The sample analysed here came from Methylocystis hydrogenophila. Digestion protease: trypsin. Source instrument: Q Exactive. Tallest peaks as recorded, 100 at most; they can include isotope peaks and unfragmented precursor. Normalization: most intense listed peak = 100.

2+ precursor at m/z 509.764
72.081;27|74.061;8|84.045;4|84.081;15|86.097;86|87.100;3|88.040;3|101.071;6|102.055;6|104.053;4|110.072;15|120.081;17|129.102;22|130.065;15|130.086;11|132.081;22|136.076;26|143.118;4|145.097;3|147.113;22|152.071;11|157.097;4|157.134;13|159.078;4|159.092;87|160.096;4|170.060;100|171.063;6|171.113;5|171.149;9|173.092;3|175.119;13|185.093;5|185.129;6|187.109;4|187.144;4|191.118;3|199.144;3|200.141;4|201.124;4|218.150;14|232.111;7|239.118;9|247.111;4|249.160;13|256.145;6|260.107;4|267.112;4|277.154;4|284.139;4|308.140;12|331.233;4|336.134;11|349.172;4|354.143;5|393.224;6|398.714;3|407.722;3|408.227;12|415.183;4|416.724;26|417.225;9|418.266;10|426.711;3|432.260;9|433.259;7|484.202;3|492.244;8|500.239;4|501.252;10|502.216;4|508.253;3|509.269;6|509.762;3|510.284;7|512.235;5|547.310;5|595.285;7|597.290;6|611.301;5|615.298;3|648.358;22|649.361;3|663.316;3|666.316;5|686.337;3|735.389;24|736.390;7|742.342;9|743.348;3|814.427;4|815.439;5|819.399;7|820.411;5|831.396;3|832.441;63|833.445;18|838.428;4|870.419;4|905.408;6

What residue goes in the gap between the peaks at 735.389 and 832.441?
It works out to 97.052, which fits proline (P) (residue mass 97.053).

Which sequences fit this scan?
#1 WPSTESIAK, confident, 99%

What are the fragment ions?
  74.061 imm T
  84.045 imm E-H2O
  84.081 imm K-NH3
  86.097 imm L/I
  87.100 imm L/I M+1
  102.055 imm E
  129.102 y1-H2O
  130.086 y1-NH3
  147.113 y1
  159.092 imm W
  160.096 imm W M+1
  200.141 y2-H2O
  201.124 y2-NH3
  218.150 y2
  256.145 a2
  284.139 b2
  331.233 y3
  407.722 y8-H2O^2
  415.183 int PSTE
  416.724 y8^2
  417.225 y8^2 M+1
  418.266 y4
  501.252 p-NH3^2
  502.216 int PSTES
  509.762 p^2
  547.310 y5
  615.298 int PSTESI
  648.358 y6
  649.361 y6 M+1
  735.389 y7
  736.390 y7 M+1
  814.427 y8-H2O
  832.441 y8
  833.445 y8 M+1